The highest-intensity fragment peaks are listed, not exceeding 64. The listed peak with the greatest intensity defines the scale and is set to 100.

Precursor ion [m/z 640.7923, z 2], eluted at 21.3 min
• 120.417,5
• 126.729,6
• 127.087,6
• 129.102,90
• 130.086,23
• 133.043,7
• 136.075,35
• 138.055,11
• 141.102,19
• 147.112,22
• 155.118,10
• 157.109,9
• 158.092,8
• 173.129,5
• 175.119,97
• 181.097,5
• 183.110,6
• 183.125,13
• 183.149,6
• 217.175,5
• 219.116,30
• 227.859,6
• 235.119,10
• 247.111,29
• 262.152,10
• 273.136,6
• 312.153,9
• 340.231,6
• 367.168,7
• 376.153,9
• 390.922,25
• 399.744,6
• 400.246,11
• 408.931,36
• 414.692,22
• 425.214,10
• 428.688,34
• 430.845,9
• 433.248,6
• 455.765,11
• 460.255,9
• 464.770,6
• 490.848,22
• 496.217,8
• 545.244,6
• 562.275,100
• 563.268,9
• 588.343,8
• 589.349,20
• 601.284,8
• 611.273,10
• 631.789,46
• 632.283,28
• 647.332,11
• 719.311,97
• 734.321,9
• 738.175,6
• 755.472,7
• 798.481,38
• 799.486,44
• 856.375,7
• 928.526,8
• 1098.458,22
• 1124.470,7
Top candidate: (+26)-RGGSYGDHYSR
Chance of being right: 80%
Also possible: other (confidence 20%)
Precursor neutral mass: 1279.570 Da
Fragment assignments: y1 = 175.12; y2 = 262.15; y3 = 425.21; y4 = 562.28; y6 = 734.32; y10 = 1098.46; b1 = 183.13; b7 = 719.31; b8 = 856.38; b8++ = 428.69; y1-H2O = 157.11; y1-NH3 = 158.09; y4-NH3 = 545.24; b4-NH3 = 367.17; prec-H2O++ = 631.79; prec-NH3++ = 632.28; imm Y = 136.08

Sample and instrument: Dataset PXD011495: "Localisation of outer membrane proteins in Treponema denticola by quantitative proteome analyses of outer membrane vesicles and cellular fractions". The sample is from Treponema denticola ATCC 35405. Sample details: strain: ATCC 35405. Proteolytic enzyme: trypsin. MS instrument: Q Exactive | fragmentation: HCD.